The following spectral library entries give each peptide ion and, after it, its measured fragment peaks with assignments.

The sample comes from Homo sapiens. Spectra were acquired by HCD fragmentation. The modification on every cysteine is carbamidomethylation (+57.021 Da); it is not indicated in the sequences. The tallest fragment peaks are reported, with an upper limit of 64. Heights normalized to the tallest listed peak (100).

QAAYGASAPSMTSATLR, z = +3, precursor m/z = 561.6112
110.072,9
120.081,28
129.103,50
130.087,5
136.076,47 Y immonium
147.114,16
157.098,16 int PS-CO
167.082,11 int PS-H2O
171.114,12
175.120,18 y1
185.093,22 int PS
200.104,11 b2
262.140,12
269.125,9
271.141,16 b3
294.951,10
298.123,5 int PSM-H2O
316.136,10 int PSM
340.161,11
375.229,13
389.252,11 y3
411.200,9
417.179,14 b4-NH3
434.205,10 b4
446.274,15
449.693,6
450.196,9
460.289,26 y4
473.244,13 y9-H2O^2
474.200,15 b5-NH3
479.275,11
482.252,61 y9^2
510.791,6
544.305,10
545.243,6 b6-NH3
547.322,58 y5
548.319,15
557.271,13
559.346,6
574.261,6
596.352,11
604.347,16
607.219,6
607.814,13
613.275,17
614.262,13
631.284,30 b7-H2O
647.376,20
648.371,100 y6
684.309,10
702.322,26 b8-H2O
720.331,15 b8
760.458,10
779.414,42 y7
835.421,6
844.425,16
846.509,13
848.431,13 y8-H2O
866.442,73 y8
876.437,12
886.412,10 b10-H2O
923.521,6
945.486,23 y9-H2O
963.494,73 y9
P(correct): 0.99

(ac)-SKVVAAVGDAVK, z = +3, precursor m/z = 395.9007
110.072,3
120.081,3
129.103,14 y1-H2O
130.087,10 y1-NH3
143.118,11 int VA-CO
147.113,20 y1
171.113,6 int VA
171.150,3 int VV-CO
199.145,3 int VV
205.642,3
216.099,3
240.135,10 b2-H2O
244.094,30 int GDA
246.182,11 y2
258.146,8 b2
270.182,3 int VVA
272.125,4 int VGD
294.673,5 y6^2
297.157,7
311.173,13
315.167,11
317.220,19 y3
321.193,3
322.190,3
327.203,3
329.186,13
339.204,8 b3-H2O
341.219,4 int VVAA
343.163,17 int AVGD
357.214,4 b3
365.219,3
382.205,5
382.248,3
383.231,3
398.280,3 int KVVA
400.220,4
410.238,12
414.236,3 y4-H2O
426.273,2
428.248,5
432.247,8 y4
438.274,8 b4-H2O
442.231,4
456.286,3 b4
458.238,4
469.317,3
481.268,8
482.288,4
489.269,100 y5
497.312,7
499.286,7
500.296,3
509.311,14 b5-H2O
526.337,3
527.324,9 b5
532.325,3
552.356,4
553.347,2
580.348,22 b6-H2O
588.338,31 y6
597.374,6
598.361,23 b6
612.348,9
659.374,14 y7
P(correct): 0.99